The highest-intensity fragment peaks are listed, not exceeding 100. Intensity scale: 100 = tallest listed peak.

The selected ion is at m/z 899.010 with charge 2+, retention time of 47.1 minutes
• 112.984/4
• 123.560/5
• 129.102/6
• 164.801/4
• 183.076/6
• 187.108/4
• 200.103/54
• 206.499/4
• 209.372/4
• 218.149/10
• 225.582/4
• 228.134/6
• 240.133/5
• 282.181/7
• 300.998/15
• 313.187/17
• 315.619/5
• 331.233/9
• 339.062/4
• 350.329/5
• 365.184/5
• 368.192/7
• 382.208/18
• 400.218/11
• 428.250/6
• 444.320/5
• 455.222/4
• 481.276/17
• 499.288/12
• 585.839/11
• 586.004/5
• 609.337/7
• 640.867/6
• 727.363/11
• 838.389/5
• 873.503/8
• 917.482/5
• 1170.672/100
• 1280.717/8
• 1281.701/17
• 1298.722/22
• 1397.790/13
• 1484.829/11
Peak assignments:
ion	m/z
y2 +AK	218.15
y3 +I	331.23
y4 +L	444.32
y8	873.50
y10 +PK[Lactyl]	1170.67
y10 2+	585.84
y11 +Q	1298.72
y12 +V	1397.79
y13 +S	1484.83
b2 +AQ	200.10
b3 +L	313.19
b4 +S	400.22
b5 +V	499.29
y1-H2O	129.10
y8-H2O 2+	428.25
y11-H2O	1280.72
y11-NH3	1281.70
y11-H2O 2+	640.87
b2-NH3	183.08
b4-H2O	382.21
b5-H2O	481.28
b6-H2O	609.34
SV internal	187.11
VQ internal	228.13
PK[Lactyl]SENV internal	727.36
Peptide matches:
  AQLSVQPK[Lactyl]SENVLIAK (90%)
PTMs: lactylation on K8; Order taken from the database: A1-Q2, P7-K8, S9-V12, A15-K16

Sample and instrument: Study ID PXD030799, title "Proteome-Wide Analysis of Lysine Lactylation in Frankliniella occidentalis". Species: Frankliniella sp. BIOUG14947-G11. Digest: trypsin. How were the spectra acquired? On Q Exactive HF, using HCD.